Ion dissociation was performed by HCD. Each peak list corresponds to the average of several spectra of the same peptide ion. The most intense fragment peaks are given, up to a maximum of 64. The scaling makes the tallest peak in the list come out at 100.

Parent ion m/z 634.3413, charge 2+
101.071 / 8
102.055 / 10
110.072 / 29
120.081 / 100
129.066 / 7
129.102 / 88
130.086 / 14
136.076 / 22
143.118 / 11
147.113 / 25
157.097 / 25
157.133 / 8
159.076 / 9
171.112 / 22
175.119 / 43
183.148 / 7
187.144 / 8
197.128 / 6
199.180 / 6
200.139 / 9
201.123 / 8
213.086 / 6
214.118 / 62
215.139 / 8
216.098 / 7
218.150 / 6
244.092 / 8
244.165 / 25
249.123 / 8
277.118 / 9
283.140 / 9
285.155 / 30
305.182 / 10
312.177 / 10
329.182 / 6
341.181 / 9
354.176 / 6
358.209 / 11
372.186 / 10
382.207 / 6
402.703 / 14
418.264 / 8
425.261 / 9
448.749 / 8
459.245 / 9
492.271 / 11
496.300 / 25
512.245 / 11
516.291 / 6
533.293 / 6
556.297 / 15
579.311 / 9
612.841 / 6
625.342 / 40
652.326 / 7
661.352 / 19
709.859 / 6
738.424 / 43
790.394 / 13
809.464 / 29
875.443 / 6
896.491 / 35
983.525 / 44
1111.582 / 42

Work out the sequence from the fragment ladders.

The precursor has m/z 634.3413 and charge 2+, which gives a neutral mass of 1266.668 Da.

The y series is read from the C-terminus and starts from water plus a proton (19.018):
y1 175.119: +156.101 = R
y2 312.177: +137.058 = H
y3 425.261: +113.084 = L/I
y4 496.300: +71.039 = A
y5 625.342: +129.042 = E
y6 738.424: +113.082 = L/I
y7 809.464: +71.040 = A
y8 896.491: +87.027 = S
y9 983.525: +87.034 = S
y ion 1111.582: +128.057 = perhaps Q, or A + G (order unknown)
MH+ minus the last y ion: 156.09 = perhaps R, or G + V (order unknown)

b-ion ladder, read starting at the N-terminus, from a single proton (1.007):
b ion 157.097: +156.090 = perhaps R, or G + V (order unknown)
b ion 214.118: +57.021 = G
b ion 285.155: +71.037 = A
b ion 372.186: +87.031 = S

Reading, N- to C-terminus: <156.090>GASSALEALHR (unresolved stretches are given as masses). Read L as L or I.

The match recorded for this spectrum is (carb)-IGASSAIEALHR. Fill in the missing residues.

The gap of 156.090 is (carb)-I, calculated 156.090.
Calculated mass 1266.668 Da; observed 1266.668 Da.

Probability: 0.99
Annotation:
129.102  a1
214.118  b2
983.525  y9
738.424  y6
175.119  y1
1111.582  y11
625.342  y5
896.491  y8
285.155  b3
110.072  imm. H
809.464  y7
496.300  y4
157.097  b1
556.297  y11++
492.271  y9++
512.245  b6-H2O
372.186  b4
312.177  y2
102.055  imm. E
159.076  internal-AS
425.261  y3
448.749  y8++
101.071  internal-GA-CO
216.098  internal-GAS
129.066  internal-GA
354.176  b4-H2O